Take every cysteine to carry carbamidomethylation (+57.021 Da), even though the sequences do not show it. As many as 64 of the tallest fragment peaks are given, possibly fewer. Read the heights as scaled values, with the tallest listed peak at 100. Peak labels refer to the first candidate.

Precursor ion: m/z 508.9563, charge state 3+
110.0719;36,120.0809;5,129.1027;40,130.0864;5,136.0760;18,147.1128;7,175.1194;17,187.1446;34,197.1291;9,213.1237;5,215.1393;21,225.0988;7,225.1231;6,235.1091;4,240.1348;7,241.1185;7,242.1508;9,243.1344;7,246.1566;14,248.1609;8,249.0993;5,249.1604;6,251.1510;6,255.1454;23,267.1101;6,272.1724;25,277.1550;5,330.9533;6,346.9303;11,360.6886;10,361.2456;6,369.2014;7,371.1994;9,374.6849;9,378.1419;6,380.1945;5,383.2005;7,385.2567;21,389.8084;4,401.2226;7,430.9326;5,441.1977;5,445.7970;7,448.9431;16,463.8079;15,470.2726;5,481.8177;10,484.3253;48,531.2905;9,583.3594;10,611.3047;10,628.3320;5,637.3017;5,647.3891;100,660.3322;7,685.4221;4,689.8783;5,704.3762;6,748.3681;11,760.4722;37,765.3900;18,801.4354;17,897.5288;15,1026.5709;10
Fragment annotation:
175.12 → y1
272.17 → y2
385.26 → y3
484.33 → y4
647.39 → y5
760.47 → y6
897.53 → y7
1026.57 → y8
628.33 → b5
765.39 → b6
383.20 → b6^2+
255.15 → y2-NH3
689.88 → y11-H2O^2+
240.13 → b2-H2O
241.12 → b2-NH3
611.30 → b5-NH3
748.37 → b6-NH3
374.68 → b6-NH3^2+
215.14 → int. EI-CO
225.12 → int. EI-H2O
242.15 → int. IQ
243.13 → int. EI
249.16 → int. LY-CO
251.15 → int. HL
267.11 → int. Q[Deamidated]H
277.16 → int. LY
380.19 → int. Q[Deamidated]HL
110.07 → immonium H
136.08 → immonium Y
Proposed sequence: KEIQQ[Deamidated]HLYVIPR [0.70]; else KEIQ[Deamidated]QHLYVIPR [0.25]
These differ only in where the modification sits.
From protein: Ferredoxin-fold anticodon-binding domain-containing protein 1 (FDXACB1, Q9BRP7); Residues: 613-624; Species: Homo sapiens; Observed mass: 1523.847 Da

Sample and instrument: Species: Homo sapiens. Enzymatic digestion was performed using trypsin. MS/MS fragmentation: HCD.